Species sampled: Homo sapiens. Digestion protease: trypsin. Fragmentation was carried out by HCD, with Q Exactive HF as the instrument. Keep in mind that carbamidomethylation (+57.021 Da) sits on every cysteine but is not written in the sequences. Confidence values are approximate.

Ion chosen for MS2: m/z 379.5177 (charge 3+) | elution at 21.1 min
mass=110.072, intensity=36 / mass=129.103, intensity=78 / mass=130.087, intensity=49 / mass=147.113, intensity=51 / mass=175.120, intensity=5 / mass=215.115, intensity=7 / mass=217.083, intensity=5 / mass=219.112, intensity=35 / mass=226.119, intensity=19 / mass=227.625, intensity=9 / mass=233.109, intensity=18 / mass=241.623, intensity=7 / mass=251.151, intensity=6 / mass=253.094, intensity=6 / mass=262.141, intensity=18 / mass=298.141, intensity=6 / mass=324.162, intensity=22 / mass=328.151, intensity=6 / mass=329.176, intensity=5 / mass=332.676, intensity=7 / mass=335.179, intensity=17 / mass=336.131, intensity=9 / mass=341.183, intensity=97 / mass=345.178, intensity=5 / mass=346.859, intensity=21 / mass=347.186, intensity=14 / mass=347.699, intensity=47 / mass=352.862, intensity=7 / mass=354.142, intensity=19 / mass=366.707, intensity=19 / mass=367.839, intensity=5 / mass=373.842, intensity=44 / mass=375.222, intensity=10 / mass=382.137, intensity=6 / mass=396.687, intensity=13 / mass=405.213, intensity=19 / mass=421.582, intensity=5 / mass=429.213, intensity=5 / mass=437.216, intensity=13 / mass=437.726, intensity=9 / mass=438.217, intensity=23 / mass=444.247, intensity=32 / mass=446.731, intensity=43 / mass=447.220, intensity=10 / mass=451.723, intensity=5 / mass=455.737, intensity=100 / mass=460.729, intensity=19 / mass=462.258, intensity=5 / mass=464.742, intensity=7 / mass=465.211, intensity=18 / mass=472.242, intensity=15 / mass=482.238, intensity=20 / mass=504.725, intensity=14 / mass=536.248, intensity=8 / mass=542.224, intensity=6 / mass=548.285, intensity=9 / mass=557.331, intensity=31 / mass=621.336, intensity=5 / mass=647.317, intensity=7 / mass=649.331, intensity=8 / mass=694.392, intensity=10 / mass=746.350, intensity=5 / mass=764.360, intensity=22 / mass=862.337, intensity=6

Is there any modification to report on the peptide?
Modified: yes (phosphorylation on S6).

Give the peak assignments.
147.113 -> y_1, 262.141 -> y_2, 375.222 -> y_3, 542.224 -> y_4, 396.687 -> y_6 2+, 504.725 -> y_8 2+, 345.178 -> b_3, 482.238 -> b_4, 241.623 -> b_4 2+, 129.103 -> y_1-H2O, 130.087 -> y_1-NH3, 444.247 -> y_4-H3PO4, 557.331 -> y_5-H3PO4, 694.392 -> y_6-H3PO4, 347.699 -> y_6-H3PO4 2+, 405.213 -> y_7-H3PO4 2+, 455.737 -> y_8-H3PO4 2+, 465.211 -> b_4-NH3, 233.109 -> b_4-NH3 2+, 332.676 -> b_6-H3PO4 2+, 446.731 -> b_8-H3PO4 2+, 346.859 -> parent-H3PO4 3+, 373.842 -> parent-NH3 3+, 217.083 -> int(TD), 251.151 -> int(HL), 253.094 -> int(DH), 336.131 -> int(TDH-H2O), 354.142 -> int(TDH), 110.072 -> H immonium

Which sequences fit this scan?
#1 KTDHLS(+79.97)LDK - secure

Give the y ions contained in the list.
y1, y2, y3, y4, y6 and y8.

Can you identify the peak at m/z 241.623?
Identity of m/z 241.623: b_4 2+ - the first 4 residues (KTDH), charge 2+.

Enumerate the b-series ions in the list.
b3 and b4.